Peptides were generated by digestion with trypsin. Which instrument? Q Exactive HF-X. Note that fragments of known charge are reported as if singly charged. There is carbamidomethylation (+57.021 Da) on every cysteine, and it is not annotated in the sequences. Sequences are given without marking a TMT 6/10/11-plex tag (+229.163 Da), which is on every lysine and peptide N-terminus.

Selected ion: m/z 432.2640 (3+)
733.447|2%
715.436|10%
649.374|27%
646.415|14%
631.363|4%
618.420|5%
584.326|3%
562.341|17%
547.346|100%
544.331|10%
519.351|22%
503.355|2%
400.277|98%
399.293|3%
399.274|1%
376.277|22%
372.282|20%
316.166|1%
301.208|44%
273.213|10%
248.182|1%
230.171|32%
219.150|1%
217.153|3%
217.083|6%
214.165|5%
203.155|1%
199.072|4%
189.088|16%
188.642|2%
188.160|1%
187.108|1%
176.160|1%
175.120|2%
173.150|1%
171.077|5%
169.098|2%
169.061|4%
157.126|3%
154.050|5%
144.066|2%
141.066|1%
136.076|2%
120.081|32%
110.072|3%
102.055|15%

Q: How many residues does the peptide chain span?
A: 8 residues long.

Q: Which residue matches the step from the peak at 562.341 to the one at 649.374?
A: Peak-to-peak difference 87.033; matches serine (S), residue mass 87.032.

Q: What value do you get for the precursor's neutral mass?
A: That works out to 1293.770 Da: (m/z − 1.00728) × 3.

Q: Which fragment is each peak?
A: 376.277 is y1 +K | 188.642 is y1²⁺ | 217.153 is y2²⁺ +G | 562.341 is y3 +E | 649.374 is y4 +S | 301.208 is b1 +A | 400.277 is b2 +V | 547.346 is b3 +F | 646.415 is b4 +V | 733.447 is b5 +S | 544.331 is y3-H2O | 631.363 is y4-H2O | 715.436 is b5-H2O | 273.213 is a1 | 372.282 is a2 | 519.351 is a3 | 618.420 is a4 | 169.098 is int(VS-H2O) | 187.108 is int(VS) | 189.088 is int(SE-CO) | 199.072 is int(SE-H2O) | 217.083 is int(SE) | 102.055 is imm(E) | 120.081 is imm(F) | 230.171 is intact tag

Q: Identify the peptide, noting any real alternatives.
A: AVFVSEGK (0.99)

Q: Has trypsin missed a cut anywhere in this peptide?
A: It has none.

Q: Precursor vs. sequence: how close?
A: Theoretical m/z 432.2639; mass error +0.3 ppm.

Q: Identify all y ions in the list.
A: y1, y2, y3 and y4.

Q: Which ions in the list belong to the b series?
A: b1, b2, b3, b4 and b5.